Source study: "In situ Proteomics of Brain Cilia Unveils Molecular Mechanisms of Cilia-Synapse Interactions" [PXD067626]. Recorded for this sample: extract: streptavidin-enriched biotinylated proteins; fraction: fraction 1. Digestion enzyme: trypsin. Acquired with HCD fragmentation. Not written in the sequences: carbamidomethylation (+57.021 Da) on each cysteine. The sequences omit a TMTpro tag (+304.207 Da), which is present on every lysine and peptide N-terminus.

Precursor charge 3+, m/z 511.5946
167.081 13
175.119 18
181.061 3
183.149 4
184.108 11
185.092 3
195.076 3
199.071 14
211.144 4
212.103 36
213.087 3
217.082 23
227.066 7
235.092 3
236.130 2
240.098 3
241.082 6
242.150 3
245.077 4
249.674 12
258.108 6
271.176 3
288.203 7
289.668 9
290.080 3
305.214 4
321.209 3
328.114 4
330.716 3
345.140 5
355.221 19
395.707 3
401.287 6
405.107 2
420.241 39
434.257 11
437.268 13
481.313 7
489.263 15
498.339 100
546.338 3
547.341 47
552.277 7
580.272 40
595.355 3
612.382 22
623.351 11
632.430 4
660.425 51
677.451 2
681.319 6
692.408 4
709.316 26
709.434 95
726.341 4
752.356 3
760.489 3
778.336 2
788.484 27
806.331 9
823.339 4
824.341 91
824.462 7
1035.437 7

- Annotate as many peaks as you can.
  175.119,y1 +R
288.203,y2 +I
401.287,y3 +L
498.339,y4 +P
249.674,y4++
612.382,y5 +N
709.434,y6 +P
355.221,y6++
824.462,y7 +D
420.241,b1 +D
580.272,b2 +C
709.316,b3 +E
824.341,b4 +D
1035.437,b6 +PN
271.176,y2-NH3
481.313,y4-NH3
595.355,y5-NH3
692.408,y6-NH3
806.331,b4-H2O
552.277,a2
681.319,a3
183.149,int. PL-CO
184.108,int. PN-CO
185.092,int. DP-CO
211.144,int. PL
212.103,int. PN
213.087,int. DP
217.082,int. ED-CO
227.066,int. ED-H2O
245.077,int. ED
290.080,int. CE
405.107,int. CED
305.214,intact tag

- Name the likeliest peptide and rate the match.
  DCEDPNPLIR
Confidence: very strong

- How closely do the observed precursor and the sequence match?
  With a calculated m/z of 511.5948, the error comes to -0.4 ppm.

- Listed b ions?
  b1, b2, b3, b4 and b6.